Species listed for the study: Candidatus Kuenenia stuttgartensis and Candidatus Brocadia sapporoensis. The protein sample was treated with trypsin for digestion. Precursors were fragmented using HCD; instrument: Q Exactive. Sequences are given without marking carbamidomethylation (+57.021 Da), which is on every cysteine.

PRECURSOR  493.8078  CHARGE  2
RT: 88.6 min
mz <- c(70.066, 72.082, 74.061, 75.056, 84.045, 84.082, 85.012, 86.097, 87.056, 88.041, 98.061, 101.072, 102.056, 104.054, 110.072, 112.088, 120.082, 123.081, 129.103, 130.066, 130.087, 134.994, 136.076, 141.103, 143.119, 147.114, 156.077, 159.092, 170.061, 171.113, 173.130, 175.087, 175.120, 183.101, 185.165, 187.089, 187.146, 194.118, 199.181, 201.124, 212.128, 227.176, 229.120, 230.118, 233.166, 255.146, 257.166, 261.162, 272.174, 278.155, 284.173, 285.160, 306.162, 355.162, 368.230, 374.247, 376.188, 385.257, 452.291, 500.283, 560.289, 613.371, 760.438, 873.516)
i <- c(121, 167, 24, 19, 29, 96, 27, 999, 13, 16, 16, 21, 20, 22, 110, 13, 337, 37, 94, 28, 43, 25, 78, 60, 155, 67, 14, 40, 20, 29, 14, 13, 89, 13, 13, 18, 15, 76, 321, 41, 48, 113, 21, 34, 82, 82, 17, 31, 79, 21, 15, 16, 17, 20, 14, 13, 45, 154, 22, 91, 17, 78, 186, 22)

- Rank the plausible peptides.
  LLFLDLPR
Chance of being right: 99%

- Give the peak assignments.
  m/z 70.07: imm(P)
m/z 86.10: imm(L/I)
m/z 88.04: imm(D)
m/z 112.09: imm(R-NH3)
m/z 120.08: imm(F)
m/z 175.12: y1
m/z 199.18: a2
m/z 201.12: internal LD-CO
m/z 227.18: b2
m/z 229.12: internal LD
m/z 233.17: internal LF-CO
m/z 255.15: y2-NH3
m/z 261.16: internal LF
m/z 272.17: y2
m/z 368.23: y3-NH3
m/z 374.25: b3
m/z 376.19: internal FLD
m/z 385.26: y3
m/z 500.28: y4
m/z 613.37: y5
m/z 760.44: y6
m/z 873.52: y7

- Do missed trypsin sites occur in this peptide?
  There are none.

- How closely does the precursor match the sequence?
  With a calculated m/z of 493.8053, the error comes to +5.1 ppm.